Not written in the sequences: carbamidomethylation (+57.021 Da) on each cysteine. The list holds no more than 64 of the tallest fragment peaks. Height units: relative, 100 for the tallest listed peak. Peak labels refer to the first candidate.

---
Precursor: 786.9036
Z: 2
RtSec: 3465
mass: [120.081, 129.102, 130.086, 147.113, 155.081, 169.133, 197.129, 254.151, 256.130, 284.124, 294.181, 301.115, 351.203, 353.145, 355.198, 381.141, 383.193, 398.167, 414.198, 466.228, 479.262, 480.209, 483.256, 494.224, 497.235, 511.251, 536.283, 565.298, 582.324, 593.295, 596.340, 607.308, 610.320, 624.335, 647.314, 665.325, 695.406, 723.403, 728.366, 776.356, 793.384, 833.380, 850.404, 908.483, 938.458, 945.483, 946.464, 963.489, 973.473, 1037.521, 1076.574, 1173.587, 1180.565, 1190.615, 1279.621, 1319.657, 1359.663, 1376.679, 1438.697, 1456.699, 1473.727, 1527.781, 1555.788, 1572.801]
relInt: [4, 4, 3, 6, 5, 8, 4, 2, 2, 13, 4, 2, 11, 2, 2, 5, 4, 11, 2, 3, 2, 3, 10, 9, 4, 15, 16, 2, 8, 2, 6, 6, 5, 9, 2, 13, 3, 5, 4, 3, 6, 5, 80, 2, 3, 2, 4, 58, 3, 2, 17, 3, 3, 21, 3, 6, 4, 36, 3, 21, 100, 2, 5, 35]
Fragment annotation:
120.08: F immonium
129.10: y1-H2O
130.09: y1-NH3
147.11: y1
155.08: internal PG
169.13: a2
197.13: b2
254.15: b3
284.12: internal PGE
294.18: y2
301.12: internal GEN
351.20: y3
355.20: a4
383.19: b4
398.17: internal PGEN
414.20: internal GENL
479.26: y4
480.21: b5-NH3
497.24: b5
511.25: internal PGENL
536.28: y5
582.32: a6
593.30: b6-NH3
610.32: b6
624.34: internal PGENLL
647.31: y6-H2O
665.33: y6
695.41: a7
723.40: b7
728.37: y14-H2O(2+)
776.36: y7-NH3
793.38: y7
833.38: y8-NH3
850.40: y8
908.48: b9
945.48: y9-H2O
946.46: y9-NH3
963.49: y9
1037.52: b10
1076.57: y10
1173.59: y11-NH3
1190.62: y11
1279.62: b13
1319.66: y12
1359.66: y13-NH3
1376.68: y13
1456.70: y14-NH3
1473.73: y14
1572.80: p
Call: VPGENLLGQEGQGFK - 99%
Mods: none; Formula: C69H109N19O23; Theoretical neutral mass: 1571.7944 Da; Intensity explained: 90%; Backbone bonds with an ion: 14 of 14; Measured neutral mass: 1571.793 Da; Order taken from the database: none

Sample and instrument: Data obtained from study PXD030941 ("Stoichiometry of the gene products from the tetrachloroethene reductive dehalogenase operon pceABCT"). The protease used was trypsin. These spectra were measured on Orbitrap Exploris 480.